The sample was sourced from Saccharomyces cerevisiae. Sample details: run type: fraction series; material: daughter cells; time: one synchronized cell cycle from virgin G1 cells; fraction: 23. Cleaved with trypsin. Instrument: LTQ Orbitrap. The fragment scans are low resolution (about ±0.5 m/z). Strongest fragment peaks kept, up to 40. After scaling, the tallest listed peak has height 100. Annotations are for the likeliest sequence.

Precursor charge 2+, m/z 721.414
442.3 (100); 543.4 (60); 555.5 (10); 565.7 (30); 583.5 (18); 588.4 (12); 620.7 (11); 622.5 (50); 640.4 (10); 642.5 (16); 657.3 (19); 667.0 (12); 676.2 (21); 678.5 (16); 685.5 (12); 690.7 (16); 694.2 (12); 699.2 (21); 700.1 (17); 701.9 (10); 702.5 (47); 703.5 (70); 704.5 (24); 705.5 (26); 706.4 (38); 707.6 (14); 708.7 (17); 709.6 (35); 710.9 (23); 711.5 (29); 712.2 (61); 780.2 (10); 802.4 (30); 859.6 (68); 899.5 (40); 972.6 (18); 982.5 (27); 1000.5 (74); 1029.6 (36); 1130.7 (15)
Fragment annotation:
- y4, 442.3
- y5, 543.4
- y6, 642.5
- y7, 802.4
- y8, 859.6
- y9, 972.6
- y10, 1029.6
- y11, 1130.7
- b6, 583.5
- b7, 640.4
- b9, 899.5
- b10, 1000.5
- b10-18, 982.5
- a6, 555.5
- y12^2 or b7-18, 622.5
- parent-18^2, 712.2
Proposed peptides:
1. VVITGLGC(+57.02)VTPLGR 99%
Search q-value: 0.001
Protein match: 3-oxoacyl-[acyl-carrier-protein] synthase homolog (CEM1, P39525)
Location: 5-18
Observed mass: 1440.813 Da
Order not fixed by the main ion series: V1-I3, P11-R14